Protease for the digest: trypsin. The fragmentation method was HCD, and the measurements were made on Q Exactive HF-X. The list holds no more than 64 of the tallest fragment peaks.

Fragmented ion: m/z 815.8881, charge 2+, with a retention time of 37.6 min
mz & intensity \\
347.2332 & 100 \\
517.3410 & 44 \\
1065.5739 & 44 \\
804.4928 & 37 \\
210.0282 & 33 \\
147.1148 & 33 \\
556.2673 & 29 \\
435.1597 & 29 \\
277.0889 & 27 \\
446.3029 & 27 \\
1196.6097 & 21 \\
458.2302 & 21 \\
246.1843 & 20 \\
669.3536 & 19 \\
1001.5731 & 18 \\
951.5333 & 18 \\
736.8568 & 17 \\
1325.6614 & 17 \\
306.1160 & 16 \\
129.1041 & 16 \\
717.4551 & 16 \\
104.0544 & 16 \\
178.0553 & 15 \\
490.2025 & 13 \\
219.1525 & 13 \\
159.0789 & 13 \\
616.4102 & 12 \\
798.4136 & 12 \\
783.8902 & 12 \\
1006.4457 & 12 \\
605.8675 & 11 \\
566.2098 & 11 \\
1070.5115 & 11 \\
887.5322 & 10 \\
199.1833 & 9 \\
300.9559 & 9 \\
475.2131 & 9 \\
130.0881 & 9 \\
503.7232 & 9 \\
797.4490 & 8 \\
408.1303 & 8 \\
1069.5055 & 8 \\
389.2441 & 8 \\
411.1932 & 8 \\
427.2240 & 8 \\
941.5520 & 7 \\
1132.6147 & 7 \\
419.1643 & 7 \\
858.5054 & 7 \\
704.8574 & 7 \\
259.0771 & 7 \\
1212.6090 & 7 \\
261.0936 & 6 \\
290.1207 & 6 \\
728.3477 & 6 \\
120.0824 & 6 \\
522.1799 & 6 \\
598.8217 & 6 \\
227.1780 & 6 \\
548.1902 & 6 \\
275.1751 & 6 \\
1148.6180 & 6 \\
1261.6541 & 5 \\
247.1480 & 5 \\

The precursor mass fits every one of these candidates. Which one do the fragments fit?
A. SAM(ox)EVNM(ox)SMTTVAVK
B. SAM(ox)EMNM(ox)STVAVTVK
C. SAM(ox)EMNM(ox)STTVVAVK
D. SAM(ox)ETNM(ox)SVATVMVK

Pick B, SAM(ox)EMNM(ox)STVAVTVK. Matched b and y fragment ions: 9 for A, 16 for B, 13 for C and 8 for D.

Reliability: near certain
Interpreted peaks: y3 = 347.2332 | y5 = 517.3410 | y10 = 1065.5739 | y8 = 804.4928 | y1 = 147.1148 | b4 = 435.1597 | int(M(ox)E) = 277.0889 | y4 = 446.3029 | y11 = 1196.6097 | y2 = 246.1843 | y10-64 = 1001.5731 | y9 = 951.5333 | y13^2 = 736.8568 | y12 = 1325.6614 | b3 = 306.1160 | y1-18 = 129.1041 | y7 = 717.4551 | M immonium = 104.0544 | b2 = 159.0789 | y6 = 616.4102 | parent-64^2 = 783.8902 | y9-64 = 887.5322 | y1-17 = 130.0881 | int(M(ox)EM) = 408.1303 | y11-64 = 1132.6147 | y13-64^2 = 704.8574 | int(M(ox)E-18) = 259.0771 | int(EM) = 261.0936 | b5-18 = 548.1902 | y12-64 = 1261.6541